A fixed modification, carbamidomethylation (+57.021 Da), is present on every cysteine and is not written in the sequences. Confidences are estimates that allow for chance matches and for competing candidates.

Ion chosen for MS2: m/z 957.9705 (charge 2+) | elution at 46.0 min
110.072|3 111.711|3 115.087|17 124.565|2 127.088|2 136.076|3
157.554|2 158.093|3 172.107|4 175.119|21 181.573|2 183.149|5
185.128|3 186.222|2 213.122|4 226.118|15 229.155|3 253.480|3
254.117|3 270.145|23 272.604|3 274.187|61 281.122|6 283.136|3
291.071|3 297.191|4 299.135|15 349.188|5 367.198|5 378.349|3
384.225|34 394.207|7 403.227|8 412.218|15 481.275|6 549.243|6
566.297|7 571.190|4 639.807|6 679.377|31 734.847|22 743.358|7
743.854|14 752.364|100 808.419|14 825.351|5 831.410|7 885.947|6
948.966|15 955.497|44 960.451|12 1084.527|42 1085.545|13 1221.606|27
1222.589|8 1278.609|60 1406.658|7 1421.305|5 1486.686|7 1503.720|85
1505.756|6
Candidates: {"SGGPLPQGHEFELYEVR": "99%"}
Modified residues: none
Molecular formula: C86H127N23O27
Monoisotopic mass: 1913.9272 Da
Precursor error: -0.4 ppm
Share of listed intensity explained: 77%
Cleavages seen: 13 of 16
From protein: Carbonic anhydrase-related protein (CA8, P35219)
Location: 100-116
Precursor neutral mass: 1913.926 Da
Order not shown by the fragments: S1-G2, G3-P4, G8-H9
Assigned peaks:
H immonium 110.072
Y immonium 136.076
y1-NH3 158.093
y1 175.119
internal-PQ 226.118
y2 274.187
b4-H2O 281.122
b4 299.135
a5 384.225
b5-H2O 394.207
y3 403.227
b5 412.218
internal-PQGHE 549.243
y4 566.297
y10^2 639.807
y5 679.377
y12-H2O^2 743.358
y12-NH3^2 743.854
y12^2 752.364
y6 808.419
b9 831.410
y15^2 885.947
parent-H2O^2 948.966
y7 955.497
b10 960.451
y8 1084.527
y10 1278.609
y11 1406.658
y12-NH3 1486.686
y12 1503.720

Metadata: This one is from Homo sapiens. Spectra were acquired by HCD fragmentation.